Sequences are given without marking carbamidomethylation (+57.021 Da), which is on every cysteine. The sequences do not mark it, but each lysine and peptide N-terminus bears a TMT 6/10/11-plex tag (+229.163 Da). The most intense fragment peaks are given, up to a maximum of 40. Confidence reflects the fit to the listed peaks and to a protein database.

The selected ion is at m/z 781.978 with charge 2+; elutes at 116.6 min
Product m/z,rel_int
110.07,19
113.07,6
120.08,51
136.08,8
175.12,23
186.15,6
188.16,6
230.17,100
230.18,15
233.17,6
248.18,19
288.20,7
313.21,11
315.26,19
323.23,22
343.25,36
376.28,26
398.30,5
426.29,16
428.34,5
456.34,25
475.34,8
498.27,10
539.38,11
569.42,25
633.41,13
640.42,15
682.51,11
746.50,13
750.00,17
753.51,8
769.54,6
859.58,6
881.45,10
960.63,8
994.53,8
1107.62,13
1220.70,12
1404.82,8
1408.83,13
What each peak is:
175.12: y(1) +R
288.20: y(2) +I
881.45: y(8)
994.53: y(9) +I
1107.62: y(10) +L
1220.70: y(11) +I
343.25: b(1) +L
456.34: b(2) +I
569.42: b(3) +L
682.51: b(4) +I
769.54: b(5) +S
315.26: a(1)
428.34: a(2)
120.08: imm(F)
230.17: whole tag
Proposed peptide: LILISTNGSFIR (confidence 0.99)
Chemical formula: C69[13C]4H124N17[15N]O19
Monoisotopic mass: 1561.9395 Da
Explained intensity: 55%
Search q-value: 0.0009
Residues whose order the peaks leave open: T6-F10

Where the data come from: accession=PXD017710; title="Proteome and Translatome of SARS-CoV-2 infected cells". The sample was prepared from Homo sapiens. Conditions of this sample: run type: fraction series; material: cells; fraction: 8. The proteins had been digested by trypsin. The spectra come from Q Exactive HF, and fragmentation was by HCD.